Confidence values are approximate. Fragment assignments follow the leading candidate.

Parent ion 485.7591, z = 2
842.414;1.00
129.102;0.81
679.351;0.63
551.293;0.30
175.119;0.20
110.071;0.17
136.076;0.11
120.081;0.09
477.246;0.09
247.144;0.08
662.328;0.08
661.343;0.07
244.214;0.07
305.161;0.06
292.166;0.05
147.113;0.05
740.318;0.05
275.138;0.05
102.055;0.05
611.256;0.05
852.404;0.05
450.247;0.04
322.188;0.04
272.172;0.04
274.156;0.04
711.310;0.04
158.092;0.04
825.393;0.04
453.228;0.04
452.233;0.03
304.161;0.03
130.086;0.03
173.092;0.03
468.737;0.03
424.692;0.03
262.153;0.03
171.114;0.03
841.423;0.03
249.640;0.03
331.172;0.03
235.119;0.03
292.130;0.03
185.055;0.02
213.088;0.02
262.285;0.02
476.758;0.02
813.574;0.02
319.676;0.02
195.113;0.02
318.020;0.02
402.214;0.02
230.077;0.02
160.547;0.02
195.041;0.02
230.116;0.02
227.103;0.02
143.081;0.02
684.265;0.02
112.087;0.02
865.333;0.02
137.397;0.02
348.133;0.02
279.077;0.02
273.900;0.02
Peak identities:
m/z 175.119: y1
m/z 322.188: y2
m/z 450.247: y3
m/z 551.293: y4
m/z 679.351: y5
m/z 842.414: y6
m/z 292.166: b2
m/z 158.092: y1-NH3
m/z 305.161: y2-NH3
m/z 661.343: y5-H2O
m/z 662.328: y5-NH3
m/z 331.172: y5-H2O++
m/z 825.393: y6-NH3
m/z 274.156: b2-H2O
m/z 275.138: b2-NH3
m/z 402.214: b3-H2O
m/z 476.758: p-H2O++
m/z 477.246: p-NH3++
m/z 230.116: internal QT
m/z 292.130: internal YQ
m/z 112.087: immonium R-NH3
m/z 120.081: immonium F
m/z 136.076: immonium Y
Candidate: KYQTQFR
Reliability: 0.99
PTMs: none
Calculated monoisotopic mass: 969.5032 Da
Mass error: +0.4 ppm
Organism: Entamoeba histolytica
Stretches of unproven order: none

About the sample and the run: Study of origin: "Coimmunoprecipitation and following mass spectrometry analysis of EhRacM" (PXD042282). Sample: Entamoeba histolytica HM-1:IMSS. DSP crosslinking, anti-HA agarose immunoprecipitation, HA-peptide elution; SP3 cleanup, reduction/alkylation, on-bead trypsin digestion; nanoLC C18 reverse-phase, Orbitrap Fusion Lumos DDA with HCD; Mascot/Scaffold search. Digestion enzyme: trypsin. The instrument in this experiment was Orbitrap Fusion Lumos.